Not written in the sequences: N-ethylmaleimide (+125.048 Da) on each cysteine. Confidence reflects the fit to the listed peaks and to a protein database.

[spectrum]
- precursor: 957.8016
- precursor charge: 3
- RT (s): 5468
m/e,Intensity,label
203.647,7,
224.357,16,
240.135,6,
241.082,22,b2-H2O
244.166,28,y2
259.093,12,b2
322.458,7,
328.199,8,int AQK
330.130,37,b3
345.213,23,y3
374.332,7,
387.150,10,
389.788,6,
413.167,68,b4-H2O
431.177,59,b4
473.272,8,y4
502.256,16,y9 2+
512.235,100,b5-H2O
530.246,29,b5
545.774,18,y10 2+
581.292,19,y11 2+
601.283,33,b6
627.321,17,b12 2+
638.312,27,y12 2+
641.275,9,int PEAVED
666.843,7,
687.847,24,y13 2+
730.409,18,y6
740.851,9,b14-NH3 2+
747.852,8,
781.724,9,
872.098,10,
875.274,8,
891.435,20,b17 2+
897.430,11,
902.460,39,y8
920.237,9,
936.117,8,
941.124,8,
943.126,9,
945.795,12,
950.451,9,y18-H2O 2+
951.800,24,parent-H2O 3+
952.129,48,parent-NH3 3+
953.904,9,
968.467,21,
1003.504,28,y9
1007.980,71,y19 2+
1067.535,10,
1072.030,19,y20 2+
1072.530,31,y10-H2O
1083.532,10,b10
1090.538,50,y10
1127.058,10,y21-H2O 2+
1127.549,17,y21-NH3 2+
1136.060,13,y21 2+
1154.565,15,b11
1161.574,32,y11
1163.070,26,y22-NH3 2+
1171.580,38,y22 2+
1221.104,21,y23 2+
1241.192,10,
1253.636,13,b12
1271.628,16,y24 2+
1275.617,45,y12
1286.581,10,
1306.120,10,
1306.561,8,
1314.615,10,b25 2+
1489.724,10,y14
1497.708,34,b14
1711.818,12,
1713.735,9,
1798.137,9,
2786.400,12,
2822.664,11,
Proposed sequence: (ac)-SEATVAQKPEAVEDVNASTGDEKQTPK
Posterior probability: 99%
Alternatives: -
Theoretical neutral mass: 2870.3781 Da | Precursor mass error: +1.7 ppm | Share of listed intensity explained: 81% | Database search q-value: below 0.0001 | Taxon: Drosophila melanogaster | Residues whose order the peaks leave open: S1-E2, P9-E10, G20-D21, E22-K23, P26-K27

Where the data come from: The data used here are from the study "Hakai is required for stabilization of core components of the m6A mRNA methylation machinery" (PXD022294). Sample species: Drosophila melanogaster. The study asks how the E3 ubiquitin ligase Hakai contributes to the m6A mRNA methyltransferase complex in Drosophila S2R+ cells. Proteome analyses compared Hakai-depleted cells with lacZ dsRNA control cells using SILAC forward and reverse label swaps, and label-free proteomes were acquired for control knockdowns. Sample details: strain: S2R+; material: cells; genotype: control knockdown (lacZ dsRNA). Digestion of the proteins employed trypsin. Mass spectrometer Q Exactive Plus, fragmentation HCD.